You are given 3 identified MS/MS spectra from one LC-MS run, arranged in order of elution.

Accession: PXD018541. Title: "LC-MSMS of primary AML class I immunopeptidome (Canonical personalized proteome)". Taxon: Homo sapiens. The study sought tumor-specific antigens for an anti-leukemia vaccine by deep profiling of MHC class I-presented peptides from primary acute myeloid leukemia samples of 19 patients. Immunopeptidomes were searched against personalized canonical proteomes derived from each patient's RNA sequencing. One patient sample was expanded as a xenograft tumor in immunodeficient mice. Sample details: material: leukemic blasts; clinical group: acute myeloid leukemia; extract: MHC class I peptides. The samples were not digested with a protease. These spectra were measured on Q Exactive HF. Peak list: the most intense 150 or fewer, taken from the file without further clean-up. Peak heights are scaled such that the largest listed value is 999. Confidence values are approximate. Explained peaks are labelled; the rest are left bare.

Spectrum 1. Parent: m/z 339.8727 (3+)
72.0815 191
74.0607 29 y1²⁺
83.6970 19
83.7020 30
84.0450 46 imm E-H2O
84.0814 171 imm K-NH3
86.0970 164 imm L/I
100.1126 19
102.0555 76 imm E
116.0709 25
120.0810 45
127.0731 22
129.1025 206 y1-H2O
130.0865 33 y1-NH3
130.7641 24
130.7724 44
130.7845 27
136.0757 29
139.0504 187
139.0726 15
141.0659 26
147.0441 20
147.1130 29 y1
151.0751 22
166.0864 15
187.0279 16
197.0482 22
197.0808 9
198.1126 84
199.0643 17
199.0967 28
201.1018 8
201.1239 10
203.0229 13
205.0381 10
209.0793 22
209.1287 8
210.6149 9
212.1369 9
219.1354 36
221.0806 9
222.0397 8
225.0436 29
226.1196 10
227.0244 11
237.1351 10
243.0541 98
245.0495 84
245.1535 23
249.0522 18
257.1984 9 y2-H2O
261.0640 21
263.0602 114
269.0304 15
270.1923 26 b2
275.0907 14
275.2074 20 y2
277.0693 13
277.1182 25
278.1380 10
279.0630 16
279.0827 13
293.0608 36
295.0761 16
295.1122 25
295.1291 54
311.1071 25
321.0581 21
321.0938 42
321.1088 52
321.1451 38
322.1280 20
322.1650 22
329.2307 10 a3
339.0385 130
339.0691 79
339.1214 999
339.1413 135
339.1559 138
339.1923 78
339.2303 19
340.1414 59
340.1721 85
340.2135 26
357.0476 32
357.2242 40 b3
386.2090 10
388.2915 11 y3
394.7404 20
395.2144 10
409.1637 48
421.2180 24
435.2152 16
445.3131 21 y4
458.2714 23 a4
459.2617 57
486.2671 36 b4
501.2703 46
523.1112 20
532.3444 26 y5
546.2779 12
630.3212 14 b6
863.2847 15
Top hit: RISESGIKK [90%]
Modifications: none
Chemical formula: C43H80N14O14
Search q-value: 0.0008
Taxon: Homo sapiens

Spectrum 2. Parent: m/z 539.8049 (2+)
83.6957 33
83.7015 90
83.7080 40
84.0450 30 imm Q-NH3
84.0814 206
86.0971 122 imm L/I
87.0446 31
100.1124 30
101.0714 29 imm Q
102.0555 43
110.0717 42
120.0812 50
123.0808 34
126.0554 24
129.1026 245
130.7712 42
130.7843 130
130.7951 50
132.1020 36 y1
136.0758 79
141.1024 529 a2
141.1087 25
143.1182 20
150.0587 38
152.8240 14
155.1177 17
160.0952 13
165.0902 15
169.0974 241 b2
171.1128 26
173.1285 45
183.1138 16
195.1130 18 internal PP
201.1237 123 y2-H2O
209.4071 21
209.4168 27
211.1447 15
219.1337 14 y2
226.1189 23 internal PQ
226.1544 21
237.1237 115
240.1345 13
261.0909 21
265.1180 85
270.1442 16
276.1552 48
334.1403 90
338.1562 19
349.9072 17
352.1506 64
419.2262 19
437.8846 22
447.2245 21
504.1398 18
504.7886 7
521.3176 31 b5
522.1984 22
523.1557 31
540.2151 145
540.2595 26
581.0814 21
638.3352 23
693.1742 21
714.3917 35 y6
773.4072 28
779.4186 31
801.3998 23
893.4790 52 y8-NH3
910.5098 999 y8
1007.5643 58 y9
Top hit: APPVRPQNSL [90%]
Modifications: none
Chemical formula: C47H79N15O14
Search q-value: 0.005
Taxon: Homo sapiens

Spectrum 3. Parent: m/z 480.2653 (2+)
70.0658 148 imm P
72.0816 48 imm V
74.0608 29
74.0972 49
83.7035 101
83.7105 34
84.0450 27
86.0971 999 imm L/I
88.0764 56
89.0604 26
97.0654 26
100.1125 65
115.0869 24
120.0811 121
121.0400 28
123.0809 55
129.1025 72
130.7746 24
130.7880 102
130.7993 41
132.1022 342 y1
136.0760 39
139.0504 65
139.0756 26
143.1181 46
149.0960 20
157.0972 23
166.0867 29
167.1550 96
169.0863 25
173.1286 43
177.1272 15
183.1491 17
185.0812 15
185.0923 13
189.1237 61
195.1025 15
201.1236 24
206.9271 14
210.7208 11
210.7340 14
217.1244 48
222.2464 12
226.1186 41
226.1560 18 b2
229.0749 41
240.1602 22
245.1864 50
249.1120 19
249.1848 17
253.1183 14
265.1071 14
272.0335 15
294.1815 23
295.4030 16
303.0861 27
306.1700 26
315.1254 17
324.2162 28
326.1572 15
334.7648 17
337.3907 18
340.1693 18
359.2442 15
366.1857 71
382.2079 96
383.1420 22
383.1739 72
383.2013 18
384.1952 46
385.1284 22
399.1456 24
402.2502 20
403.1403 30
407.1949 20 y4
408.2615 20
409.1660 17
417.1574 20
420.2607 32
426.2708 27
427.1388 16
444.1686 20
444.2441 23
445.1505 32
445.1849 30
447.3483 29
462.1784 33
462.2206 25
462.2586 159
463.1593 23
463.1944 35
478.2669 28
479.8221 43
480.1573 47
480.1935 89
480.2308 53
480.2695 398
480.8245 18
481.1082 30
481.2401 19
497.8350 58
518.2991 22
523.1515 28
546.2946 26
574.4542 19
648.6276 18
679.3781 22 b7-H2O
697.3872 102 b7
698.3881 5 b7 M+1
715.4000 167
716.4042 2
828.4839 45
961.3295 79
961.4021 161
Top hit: KPVIDGSML [90%]
Modifications: none
Chemical formula: C42H74N10O13S
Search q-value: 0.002
Taxon: Homo sapiens